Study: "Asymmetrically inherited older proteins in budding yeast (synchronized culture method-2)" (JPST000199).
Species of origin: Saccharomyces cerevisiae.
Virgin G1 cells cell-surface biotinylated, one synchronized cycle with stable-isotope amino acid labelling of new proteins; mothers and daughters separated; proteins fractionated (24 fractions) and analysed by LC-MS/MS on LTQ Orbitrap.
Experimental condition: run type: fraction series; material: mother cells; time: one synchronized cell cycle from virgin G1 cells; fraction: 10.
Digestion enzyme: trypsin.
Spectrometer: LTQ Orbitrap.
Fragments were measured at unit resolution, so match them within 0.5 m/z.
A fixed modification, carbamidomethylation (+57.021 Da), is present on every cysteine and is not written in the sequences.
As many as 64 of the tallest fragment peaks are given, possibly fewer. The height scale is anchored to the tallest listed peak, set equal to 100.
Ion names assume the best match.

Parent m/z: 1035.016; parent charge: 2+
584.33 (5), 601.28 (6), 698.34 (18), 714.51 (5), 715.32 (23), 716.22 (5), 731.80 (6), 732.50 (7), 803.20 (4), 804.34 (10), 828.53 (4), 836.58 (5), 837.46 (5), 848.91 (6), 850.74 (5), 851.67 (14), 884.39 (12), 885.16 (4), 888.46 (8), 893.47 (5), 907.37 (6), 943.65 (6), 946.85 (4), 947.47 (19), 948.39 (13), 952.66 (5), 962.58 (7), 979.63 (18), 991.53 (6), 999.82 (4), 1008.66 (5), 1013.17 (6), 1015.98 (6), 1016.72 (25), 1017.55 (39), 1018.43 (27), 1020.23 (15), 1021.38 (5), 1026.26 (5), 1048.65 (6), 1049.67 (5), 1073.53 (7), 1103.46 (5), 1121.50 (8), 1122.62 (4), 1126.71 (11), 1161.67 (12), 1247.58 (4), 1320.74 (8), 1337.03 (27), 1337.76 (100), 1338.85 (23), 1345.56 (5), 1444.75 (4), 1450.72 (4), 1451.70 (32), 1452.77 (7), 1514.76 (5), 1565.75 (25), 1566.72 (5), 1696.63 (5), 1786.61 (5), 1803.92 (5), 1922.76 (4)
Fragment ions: y11 = 1337.76, y12 = 1451.70, y13 = 1565.75, y11 isotope = 1338.85, b7-NH3 = 715.32, y8 = 979.63, y7 = 851.67, y15²⁺ = 884.39, y9 = 1126.71, y11-NH3 = 1320.74, y8-NH3 = 962.58, y12 isotope = 1452.77, b10-NH3 = 1073.53, b7 = 732.50, b9 = 943.65, b6-NH3 = 601.28, b7-NH3 isotope = 716.22, precursor-H2O²⁺ = 1026.26, y13 isotope = 1566.72, b7-H2O = 714.51, b16 = 1803.92, b13-NH3 = 1444.75
Top candidate: MGIAMNNPNFQNEQTILK(+6) [0.99]
Elemental formula: C82[13C]6H143N25O28S2; Theoretical neutral mass: 2068.0177 Da; Matched intensity: 47%; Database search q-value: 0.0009; Protein: Protein PAM1 (PAM1, P37304); Position in protein: 263-280; Measured neutral mass: 2068.017 Da